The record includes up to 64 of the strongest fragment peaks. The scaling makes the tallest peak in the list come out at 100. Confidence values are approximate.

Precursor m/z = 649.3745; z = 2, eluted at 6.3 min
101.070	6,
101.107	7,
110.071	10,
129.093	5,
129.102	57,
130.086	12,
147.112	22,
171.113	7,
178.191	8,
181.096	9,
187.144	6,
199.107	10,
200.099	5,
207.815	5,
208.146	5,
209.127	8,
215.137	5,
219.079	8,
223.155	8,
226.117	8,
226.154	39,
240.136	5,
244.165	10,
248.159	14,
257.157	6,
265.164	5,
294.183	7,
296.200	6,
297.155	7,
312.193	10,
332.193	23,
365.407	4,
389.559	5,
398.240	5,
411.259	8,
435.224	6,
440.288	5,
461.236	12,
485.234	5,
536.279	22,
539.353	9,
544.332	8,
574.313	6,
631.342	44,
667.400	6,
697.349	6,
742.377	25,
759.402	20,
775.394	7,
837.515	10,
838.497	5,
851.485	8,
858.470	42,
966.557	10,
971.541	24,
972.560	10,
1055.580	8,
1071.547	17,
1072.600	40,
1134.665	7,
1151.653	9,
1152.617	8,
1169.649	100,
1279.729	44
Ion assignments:
- 147.112: y1 +K
- 332.193: y3 +GQ
- 461.236: y4 +E
- 574.313: y5 +L
- 631.342: y6 +G
- 759.402: y7 +Q
- 858.470: y8 +V
- 971.541: y9 +L
- 1072.600: y10 +T
- 1169.649: y11 +P
- 226.154: b2 +KP
- 440.288: b4 +TL
- 539.353: b5 +V
- 837.515: b8 +QGL
- 966.557: b9 +E
- 1151.653: b11 +GQ
- 129.102: y1-H2O
- 130.086: y1-NH3
- 742.377: y7-NH3
- 1055.580: y10-NH3
- 1152.617: y11-NH3
- 208.146: b2-H2O
- 209.127: b2-NH3
- 101.107: a1
- 171.113: internal-GL
- 181.096: internal-PT-H2O
- 187.144: internal-TL-CO
- 199.107: internal-PT
- 215.137: internal-TL
- 294.183: internal-PTL-H2O
- 312.193: internal-PTL
- 398.240: internal-LVQG
- 411.259: internal-PTLV
- 101.070: imm Q
Assignment: KPTLVQGLEGQK (99%)
Molecular formula: C57H100N16O18
Theoretical neutral mass: 1296.7402 Da
Bonds covered: 10 of 11
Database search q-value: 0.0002

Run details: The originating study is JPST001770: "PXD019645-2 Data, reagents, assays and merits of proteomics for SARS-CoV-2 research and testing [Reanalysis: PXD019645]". Peptides were produced with trypsin as the protease. Acquired on Orbitrap Fusion Lumos.